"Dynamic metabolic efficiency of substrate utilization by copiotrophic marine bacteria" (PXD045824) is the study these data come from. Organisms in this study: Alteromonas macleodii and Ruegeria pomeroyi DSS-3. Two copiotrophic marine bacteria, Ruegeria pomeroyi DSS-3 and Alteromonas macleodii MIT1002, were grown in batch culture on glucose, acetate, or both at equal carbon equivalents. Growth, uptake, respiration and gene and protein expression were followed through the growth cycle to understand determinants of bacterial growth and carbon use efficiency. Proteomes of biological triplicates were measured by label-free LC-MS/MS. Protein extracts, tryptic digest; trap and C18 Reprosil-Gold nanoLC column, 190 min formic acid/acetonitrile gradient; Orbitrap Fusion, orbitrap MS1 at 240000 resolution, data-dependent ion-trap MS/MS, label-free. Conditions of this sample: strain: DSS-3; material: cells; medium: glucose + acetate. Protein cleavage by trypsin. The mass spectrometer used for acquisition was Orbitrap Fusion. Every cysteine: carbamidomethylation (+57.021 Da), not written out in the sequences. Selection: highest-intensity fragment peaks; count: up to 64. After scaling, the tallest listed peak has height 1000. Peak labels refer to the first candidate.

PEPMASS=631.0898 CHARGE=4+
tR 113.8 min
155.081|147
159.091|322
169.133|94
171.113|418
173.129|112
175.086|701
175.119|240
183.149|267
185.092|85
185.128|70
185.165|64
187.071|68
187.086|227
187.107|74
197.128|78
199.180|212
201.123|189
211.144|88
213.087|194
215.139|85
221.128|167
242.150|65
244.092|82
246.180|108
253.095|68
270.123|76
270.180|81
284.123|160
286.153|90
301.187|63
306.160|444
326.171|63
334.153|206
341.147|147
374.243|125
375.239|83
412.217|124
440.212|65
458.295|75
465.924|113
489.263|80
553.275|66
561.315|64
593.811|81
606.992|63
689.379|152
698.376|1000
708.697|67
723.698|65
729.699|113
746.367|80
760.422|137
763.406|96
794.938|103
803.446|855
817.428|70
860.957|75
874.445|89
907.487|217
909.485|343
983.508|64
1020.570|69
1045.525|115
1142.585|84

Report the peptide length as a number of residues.
The peptide has 21 residues.

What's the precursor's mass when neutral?
Computed: 2520.330 Da. Method: (m/z − 1.00728) × 4.

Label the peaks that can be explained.
175.119 y1
553.275 y4
763.406 y6
698.376 y11++
465.924 y11+++
803.446 y13++
860.957 y14++
909.485 y15++
817.428 y20+++
171.113 b2
270.180 b3
874.445 y7-H2O
794.938 y13-NH3++
326.171 internal DPI
159.091 immonium W

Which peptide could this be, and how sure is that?
AVVWTFPDPIPLHREPLYTNR (prob. 99%)
Likely co-fragmented peptide: FWPGEGVGMGKDHTIFATVDGAVK, 4+, precursor 630.56. Ions: y2 246.180, b2 334.153, y5 489.263, y7 689.379, y8 760.422, y9 907.487, y10 1020.570